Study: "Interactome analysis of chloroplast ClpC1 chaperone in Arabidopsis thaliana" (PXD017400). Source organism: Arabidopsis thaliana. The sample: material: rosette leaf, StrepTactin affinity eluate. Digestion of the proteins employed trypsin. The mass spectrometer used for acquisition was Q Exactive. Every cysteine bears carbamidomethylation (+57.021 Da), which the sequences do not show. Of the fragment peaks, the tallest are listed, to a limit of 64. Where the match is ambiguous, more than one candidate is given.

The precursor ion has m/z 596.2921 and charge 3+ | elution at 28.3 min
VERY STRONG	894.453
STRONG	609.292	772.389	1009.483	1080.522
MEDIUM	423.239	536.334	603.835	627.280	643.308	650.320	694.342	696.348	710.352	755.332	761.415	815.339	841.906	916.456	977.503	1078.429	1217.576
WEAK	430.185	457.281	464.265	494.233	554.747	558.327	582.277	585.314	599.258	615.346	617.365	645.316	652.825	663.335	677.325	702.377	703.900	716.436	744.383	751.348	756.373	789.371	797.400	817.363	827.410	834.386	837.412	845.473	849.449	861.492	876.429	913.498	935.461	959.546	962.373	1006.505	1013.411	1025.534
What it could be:
* NEGVGIHADPTCLTFR (50%)
* NEGVGLHADPTCLTFR (50%)
Leucine and isoleucine cannot be told apart here.
Identified fragments, assuming the first: {"423.239": "y3", "696.348": "y5", "797.400": "y6", "894.453": "y7", "1009.483": "y8", "1080.522": "y9", "1217.576": "y10", "609.292": "y10++", "694.342": "y12++", "772.389": "y14++", "876.429": "y7-H2O"}